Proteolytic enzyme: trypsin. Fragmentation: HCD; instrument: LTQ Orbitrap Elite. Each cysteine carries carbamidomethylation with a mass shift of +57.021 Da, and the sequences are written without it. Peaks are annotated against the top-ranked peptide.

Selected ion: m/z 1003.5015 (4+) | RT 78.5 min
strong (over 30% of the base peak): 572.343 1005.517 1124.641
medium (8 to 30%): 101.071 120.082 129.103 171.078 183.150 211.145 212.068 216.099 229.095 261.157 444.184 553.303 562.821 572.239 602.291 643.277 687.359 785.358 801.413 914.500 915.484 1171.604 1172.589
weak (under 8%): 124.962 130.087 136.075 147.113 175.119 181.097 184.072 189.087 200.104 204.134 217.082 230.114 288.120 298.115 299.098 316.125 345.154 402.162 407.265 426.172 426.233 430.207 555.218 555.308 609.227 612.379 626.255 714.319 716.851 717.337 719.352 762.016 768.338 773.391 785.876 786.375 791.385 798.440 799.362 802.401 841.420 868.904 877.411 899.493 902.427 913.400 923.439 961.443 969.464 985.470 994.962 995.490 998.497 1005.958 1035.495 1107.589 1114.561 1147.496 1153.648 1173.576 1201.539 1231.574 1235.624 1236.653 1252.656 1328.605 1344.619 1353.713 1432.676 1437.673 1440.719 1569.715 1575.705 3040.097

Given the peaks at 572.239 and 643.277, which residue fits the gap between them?
A gap of 71.038 fits alanine (A), residue mass 71.037.

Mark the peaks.
y1: 147.113
y2: 261.157
y5: 572.343
y6: 687.359
y7: 801.413
y8: 914.500
y10: 1124.641
y10^2: 562.821
y12: 1353.713
b2: 229.095
b3: 316.125
b4: 444.184
b5: 572.239
b6: 643.277
b7: 714.319
b8: 785.358
b9: 913.400
b13: 1344.619
b15: 1569.715
b17^2: 877.411
b19^2: 961.443
y1-H2O: 129.103
y1-NH3: 130.087
y5-NH3: 555.308
y10-NH3: 1107.589
b2-NH3: 212.068
b3-H2O: 298.115
b3-NH3: 299.098
b4-H2O: 426.172
b5-NH3: 555.218
b6-NH3: 626.255
b8-NH3: 768.338
b17-NH3^2: 868.904
internal-ST-H2O: 171.078
internal-PI-CO: 183.150
internal-ST: 189.087
internal-QA: 200.104
internal-PI: 211.145
internal-SQ: 216.099
internal-DT: 217.082
internal-TQ: 230.114
internal-TAD: 288.120
internal-NTAD: 402.162
internal-PTLN: 426.233
internal-PAFN: 430.207
internal-PAFNTA: 602.291
Imm-Q: 101.071
Imm-F: 120.082

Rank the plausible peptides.
1. NNSQQAAAQSTSRPQPSPAFNTADTSTQPIINDPTLNK [near certain]